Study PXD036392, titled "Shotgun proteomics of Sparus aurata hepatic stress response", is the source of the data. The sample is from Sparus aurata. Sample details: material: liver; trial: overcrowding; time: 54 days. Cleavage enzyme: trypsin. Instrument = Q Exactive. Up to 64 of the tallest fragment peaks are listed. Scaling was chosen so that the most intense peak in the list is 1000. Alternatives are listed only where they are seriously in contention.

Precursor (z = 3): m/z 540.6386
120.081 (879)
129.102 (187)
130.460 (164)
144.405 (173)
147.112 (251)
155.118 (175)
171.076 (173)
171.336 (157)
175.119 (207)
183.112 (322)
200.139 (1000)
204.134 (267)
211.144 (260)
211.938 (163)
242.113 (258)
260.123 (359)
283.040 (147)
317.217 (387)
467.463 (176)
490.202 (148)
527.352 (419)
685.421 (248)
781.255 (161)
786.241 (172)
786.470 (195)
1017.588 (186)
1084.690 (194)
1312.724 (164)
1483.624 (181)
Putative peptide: NITSAVFTTASPIIGK, 0.90
Modifications: none
Chemical formula: C73H122N18O23
Monoisotopic mass: 1618.8930 Da
Precursor error: +0.6 ppm
Bond coverage: 6 of 15
From protein: Perilipin (PLIN2, A0A671YVB0)
Residues: 56-71
Precursor neutral mass: 1618.894 Da
Residues whose order the peaks leave open: N1-T8, A10-S11, P12-I13
Peak identities:
120.081 → immonium F
129.102 → y1-18
147.112 → y1
200.139 → a2
204.134 → y2
211.144 → int PI
242.113 → int TSA-18
260.123 → int TSA
317.217 → y3
527.352 → y5
685.421 → y7
786.470 → y8